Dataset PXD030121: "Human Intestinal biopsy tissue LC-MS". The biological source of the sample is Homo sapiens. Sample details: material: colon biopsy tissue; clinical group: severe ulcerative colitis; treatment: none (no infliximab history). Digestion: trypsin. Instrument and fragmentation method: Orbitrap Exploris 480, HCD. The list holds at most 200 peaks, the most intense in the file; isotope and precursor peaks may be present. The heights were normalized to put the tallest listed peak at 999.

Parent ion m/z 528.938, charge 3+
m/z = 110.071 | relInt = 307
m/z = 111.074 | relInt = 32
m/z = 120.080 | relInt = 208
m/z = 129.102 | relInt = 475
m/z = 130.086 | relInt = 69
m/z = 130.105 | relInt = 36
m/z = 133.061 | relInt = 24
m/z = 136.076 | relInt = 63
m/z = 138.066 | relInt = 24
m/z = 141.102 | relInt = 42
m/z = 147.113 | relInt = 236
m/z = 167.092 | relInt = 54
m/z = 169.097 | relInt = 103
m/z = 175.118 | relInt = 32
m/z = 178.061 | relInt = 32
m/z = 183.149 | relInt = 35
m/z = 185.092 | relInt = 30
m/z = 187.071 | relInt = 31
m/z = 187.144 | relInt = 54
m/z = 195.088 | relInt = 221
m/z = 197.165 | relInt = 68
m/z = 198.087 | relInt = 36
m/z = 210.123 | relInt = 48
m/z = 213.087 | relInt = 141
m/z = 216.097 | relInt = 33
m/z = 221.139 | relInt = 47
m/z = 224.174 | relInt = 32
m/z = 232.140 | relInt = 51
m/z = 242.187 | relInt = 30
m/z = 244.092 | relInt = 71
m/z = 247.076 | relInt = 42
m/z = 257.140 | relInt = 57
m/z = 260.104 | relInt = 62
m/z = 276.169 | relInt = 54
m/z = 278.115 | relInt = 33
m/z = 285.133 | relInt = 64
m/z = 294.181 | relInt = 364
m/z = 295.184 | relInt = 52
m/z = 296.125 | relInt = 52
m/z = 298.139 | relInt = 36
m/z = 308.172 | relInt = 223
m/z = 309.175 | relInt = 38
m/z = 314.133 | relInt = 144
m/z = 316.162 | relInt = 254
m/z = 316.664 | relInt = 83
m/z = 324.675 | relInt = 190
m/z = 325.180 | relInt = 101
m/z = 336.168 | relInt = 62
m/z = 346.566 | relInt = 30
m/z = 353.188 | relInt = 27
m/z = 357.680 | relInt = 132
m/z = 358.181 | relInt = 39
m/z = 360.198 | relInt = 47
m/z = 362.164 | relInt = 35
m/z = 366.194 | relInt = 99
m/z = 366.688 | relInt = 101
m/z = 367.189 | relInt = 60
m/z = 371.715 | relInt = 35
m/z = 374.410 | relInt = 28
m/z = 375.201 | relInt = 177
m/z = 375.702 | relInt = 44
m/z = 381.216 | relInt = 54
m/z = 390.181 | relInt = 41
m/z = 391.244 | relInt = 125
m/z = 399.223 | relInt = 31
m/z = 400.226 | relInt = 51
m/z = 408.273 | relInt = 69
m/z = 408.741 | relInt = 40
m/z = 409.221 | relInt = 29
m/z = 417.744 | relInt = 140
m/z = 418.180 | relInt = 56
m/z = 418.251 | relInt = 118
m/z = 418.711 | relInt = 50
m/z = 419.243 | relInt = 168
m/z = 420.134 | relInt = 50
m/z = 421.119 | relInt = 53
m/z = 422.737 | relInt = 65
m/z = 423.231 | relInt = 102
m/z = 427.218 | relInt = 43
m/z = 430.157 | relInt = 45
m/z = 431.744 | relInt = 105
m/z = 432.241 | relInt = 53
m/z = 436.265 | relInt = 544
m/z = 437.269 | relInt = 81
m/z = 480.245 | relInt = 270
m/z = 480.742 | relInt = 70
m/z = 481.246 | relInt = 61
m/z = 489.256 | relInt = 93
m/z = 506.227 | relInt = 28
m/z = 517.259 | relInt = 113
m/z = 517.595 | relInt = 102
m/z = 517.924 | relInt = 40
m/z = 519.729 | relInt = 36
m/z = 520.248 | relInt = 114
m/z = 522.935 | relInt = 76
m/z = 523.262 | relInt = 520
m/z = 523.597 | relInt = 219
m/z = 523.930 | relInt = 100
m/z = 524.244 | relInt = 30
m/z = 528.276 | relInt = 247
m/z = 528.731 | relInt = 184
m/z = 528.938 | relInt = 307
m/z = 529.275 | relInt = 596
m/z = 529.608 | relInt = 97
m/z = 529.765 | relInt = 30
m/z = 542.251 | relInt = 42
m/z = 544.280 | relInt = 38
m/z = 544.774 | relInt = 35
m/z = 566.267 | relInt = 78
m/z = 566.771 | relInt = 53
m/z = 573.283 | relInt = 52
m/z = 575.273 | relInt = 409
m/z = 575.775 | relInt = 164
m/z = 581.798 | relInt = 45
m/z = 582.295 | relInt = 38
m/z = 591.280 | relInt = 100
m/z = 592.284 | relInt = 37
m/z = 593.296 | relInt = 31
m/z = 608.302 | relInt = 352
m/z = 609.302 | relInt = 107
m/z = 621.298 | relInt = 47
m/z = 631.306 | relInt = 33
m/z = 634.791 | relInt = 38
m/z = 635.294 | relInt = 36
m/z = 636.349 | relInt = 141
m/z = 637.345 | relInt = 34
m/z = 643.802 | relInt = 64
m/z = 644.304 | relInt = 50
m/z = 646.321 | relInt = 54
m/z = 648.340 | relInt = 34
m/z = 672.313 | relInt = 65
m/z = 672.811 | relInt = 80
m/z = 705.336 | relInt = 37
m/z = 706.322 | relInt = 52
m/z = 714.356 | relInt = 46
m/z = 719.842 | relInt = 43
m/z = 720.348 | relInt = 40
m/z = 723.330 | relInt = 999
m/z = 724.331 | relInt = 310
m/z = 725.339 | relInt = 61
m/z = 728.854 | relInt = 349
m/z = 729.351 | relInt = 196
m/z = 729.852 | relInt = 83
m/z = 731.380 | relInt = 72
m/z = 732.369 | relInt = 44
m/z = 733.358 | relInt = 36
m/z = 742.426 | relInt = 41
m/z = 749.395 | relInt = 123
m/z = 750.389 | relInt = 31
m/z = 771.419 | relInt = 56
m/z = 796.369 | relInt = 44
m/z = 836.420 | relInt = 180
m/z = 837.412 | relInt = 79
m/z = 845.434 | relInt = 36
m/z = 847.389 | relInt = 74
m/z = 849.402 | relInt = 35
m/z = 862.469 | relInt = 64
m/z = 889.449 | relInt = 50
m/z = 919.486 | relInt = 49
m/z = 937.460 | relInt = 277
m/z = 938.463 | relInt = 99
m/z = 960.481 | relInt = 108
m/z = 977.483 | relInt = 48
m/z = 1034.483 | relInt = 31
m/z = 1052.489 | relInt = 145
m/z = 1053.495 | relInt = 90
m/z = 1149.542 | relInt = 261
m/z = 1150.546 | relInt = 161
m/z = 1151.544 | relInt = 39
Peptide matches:
  RHQ[Deamidated]YHIRAYDPK (doubtful, 25%)
Ion assignments: 147.11 (y1), 593.30 (y5), 749.40 (y6), 375.20 (y6^2), 862.47 (y7), 431.74 (y7^2), 581.80 (y9^2), 646.32 (y10^2), 723.33 (b5), 362.16 (b5^2), 836.42 (b6), 418.71 (b6^2), 719.84 (b11^2), 129.10 (y1-H2O), 130.09 (y1-NH3), 575.27 (y5-H2O), 731.38 (y6-H2O), 732.37 (y6-NH3), 366.19 (y6-H2O^2), 366.69 (y6-NH3^2), 845.43 (y7-NH3), 422.74 (y7-H2O^2), 423.23 (y7-NH3^2), 573.28 (y9-NH3^2), 522.94 (p-H2O^3), 523.26 (p-NH3^3), 528.94 (p^3), 110.07 (immonium H), 136.08 (immonium Y), 111.07 (immonium H M+1), 130.11 (y1-H2O M+1), 367.19 (y6-NH3^2 M+1), 375.70 (y6^2 M+1), 432.24 (y7^2 M+1), 523.60 (p-NH3^3 M+1), 523.93 (p-NH3^3 M+2), 582.30 (y9^2 M+1), 720.35 (b11^2 M+1), 724.33 (b5 M+1), 725.34 (b5 M+2)